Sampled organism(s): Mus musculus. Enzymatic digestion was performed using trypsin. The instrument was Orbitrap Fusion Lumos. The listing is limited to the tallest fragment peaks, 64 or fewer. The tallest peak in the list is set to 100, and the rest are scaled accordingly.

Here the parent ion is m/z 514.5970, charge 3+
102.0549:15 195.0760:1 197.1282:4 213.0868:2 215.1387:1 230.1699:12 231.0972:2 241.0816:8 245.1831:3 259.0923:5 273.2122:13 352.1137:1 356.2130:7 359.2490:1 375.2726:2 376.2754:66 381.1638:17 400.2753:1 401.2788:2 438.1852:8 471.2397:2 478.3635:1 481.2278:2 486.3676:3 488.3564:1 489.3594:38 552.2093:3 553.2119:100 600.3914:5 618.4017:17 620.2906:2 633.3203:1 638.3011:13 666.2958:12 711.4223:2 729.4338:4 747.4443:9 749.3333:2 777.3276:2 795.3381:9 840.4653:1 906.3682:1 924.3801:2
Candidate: [+229.1629]-C[+47.9847]GDLEEELK[+229.1629], 0.90
Mods: a TMT 6/10/11-plex tag on the N-terminus, trioxidation on C1 and a TMT 6/10/11-plex tag on K9; Share of listed intensity explained: 87%; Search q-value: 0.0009; Precursor neutral mass: 1540.769 Da; Order not fixed by the main ion series: none
Peak labels:
b3 553.2119
y1 376.2754
y2 489.3594
y3 618.4017
b1 381.1638
Imm-E 102.0549
a4 638.3011
whole tag 230.1699
b4 666.2958
b5 795.3381
y4 747.4443
b2 438.1852
internal EE-H2O 241.0816
y3-H2O 600.3914
internal EE 259.0923
y4-H2O 729.4338
y2(2+) 245.1831
b6 924.3801
internal EE-CO 231.0972
b5-H2O 777.3276
b6-H2O 906.3682
y1-NH3 359.2490